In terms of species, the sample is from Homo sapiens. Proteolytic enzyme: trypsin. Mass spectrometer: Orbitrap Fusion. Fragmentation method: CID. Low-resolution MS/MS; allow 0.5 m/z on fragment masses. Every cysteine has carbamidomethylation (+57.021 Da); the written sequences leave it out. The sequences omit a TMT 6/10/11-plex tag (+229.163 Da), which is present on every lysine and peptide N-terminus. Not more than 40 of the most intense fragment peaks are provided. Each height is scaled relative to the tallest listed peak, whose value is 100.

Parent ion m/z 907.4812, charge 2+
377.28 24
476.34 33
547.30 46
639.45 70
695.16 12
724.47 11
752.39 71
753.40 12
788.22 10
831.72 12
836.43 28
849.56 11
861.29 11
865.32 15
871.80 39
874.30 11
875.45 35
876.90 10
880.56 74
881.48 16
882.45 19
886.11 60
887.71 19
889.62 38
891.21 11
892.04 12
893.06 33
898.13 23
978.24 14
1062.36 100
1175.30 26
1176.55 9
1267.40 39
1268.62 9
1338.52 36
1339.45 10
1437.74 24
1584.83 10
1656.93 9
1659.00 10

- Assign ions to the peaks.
  547.30 y5; 836.43 y8 +SSD; 1062.36 y10 +PE; 1175.30 y11 +L; 1338.52 y12 +Y; 1437.74 y13 +V; 377.28 b1 +F; 476.34 b2 +V; 639.45 b3 +Y; 752.39 b4 +L; 849.56 b5 +P; 978.24 b6 +E; 1267.40 b9 +SSD; 724.47 a4; 753.40 b4 isotope; 1339.45 y12 isotope

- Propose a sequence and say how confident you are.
  FVYLPESSDSATLR, secure, 99%